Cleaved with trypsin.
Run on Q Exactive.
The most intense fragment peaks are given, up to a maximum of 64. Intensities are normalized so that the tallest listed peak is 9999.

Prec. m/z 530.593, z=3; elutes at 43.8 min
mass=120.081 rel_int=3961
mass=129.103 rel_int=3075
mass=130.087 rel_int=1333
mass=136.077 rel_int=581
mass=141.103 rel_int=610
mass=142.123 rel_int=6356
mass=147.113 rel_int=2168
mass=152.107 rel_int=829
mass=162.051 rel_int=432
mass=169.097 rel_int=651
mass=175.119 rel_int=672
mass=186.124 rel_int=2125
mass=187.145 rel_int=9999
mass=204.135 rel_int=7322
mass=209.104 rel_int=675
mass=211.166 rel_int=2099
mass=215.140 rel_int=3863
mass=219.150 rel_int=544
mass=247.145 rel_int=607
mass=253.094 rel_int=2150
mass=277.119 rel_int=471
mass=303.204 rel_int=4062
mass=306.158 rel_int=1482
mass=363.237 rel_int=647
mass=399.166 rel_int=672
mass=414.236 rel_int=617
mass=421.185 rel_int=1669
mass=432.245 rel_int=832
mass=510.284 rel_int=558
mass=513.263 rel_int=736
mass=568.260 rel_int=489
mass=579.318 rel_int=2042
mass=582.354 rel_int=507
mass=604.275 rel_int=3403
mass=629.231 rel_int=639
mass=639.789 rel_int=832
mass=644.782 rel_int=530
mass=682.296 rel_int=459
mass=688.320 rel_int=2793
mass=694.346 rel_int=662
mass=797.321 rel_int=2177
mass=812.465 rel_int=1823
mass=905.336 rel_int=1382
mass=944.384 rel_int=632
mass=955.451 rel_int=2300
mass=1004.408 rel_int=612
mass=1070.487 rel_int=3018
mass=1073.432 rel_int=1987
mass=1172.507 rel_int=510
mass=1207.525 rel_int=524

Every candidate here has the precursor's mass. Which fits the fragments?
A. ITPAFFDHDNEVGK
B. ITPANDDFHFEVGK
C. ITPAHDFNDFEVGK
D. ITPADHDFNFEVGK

Result: C, ITPAHDFNDFEVGK. Series b and y, matched ions: 10 for A, 11 for B, 14 for C and 12 for D.

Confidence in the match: high, 99%
Labelled peaks: F immonium 120.08; y1-H2O 129.10; y1-NH3 130.09; internal PA-CO 141.10; y1 147.11; y3²⁺ 152.11; internal PA 169.10; y2-H2O 186.12; a2 187.15; y2 204.14; internal AH 209.10; b2 215.14; internal HD 253.09; internal FE 277.12; y3 303.20; internal PAH 306.16; y4-H2O 414.24; internal PAHD 421.19; y4 432.25; y5 579.32; y10²⁺ 604.28; y11²⁺ 639.79; internal PAHDFN 682.30; y12²⁺ 688.32; y6 694.35; y8 955.45; y9 1070.49; y10 1207.53